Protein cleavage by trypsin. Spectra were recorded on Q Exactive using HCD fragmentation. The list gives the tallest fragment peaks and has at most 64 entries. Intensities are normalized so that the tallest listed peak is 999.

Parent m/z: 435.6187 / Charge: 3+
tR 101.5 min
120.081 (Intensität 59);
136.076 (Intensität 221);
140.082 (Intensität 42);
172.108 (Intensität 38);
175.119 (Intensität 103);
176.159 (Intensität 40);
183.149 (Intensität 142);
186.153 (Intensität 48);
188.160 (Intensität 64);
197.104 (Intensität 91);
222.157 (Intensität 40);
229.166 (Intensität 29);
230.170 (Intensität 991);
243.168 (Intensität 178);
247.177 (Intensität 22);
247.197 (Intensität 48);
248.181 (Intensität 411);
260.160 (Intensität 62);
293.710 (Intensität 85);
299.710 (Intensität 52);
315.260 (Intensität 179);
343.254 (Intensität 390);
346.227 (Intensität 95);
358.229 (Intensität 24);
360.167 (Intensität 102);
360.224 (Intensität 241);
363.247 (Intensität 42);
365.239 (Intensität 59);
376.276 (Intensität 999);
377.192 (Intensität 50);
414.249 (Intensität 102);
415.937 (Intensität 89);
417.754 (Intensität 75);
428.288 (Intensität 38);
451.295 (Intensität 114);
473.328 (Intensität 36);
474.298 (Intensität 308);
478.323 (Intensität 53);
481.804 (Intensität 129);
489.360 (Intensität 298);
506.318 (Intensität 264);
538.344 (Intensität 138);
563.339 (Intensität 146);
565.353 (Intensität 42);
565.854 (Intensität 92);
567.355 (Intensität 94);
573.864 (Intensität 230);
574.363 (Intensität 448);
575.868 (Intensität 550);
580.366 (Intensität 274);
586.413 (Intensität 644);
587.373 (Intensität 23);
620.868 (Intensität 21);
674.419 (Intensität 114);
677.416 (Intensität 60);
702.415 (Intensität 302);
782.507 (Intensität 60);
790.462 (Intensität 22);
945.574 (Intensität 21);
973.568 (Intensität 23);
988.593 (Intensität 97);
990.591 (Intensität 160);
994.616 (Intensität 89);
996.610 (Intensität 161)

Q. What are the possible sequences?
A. [TMT6plex]-LYGRPIK[TMT6plex]
Reliability: 99%

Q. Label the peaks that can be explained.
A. y1 at 376.276; y2 at 489.360; y3 at 586.413; y3^2 at 293.710; y6^2 at 481.804; b1 at 343.254; b2 at 506.318; b3 at 563.339; b4^2 at 360.224; y4-NH3^2 at 363.247; y5-NH3 at 782.507; y6-NH3 at 945.574; b4-NH3 at 702.415; a1 at 315.260; a2 at 478.323; internal YGR at 377.192; Imm-Y at 136.076; intact tag at 230.170

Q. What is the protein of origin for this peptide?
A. RNA-binding protein 7 (RBM7, Q9Y580), residues 75 to 81.

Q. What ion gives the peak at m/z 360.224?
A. The peak at m/z 360.224 comes from b4^2, that is, the first 4 residues (LYGR), charge 2+.

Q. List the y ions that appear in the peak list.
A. y1, y2, y3 and y6.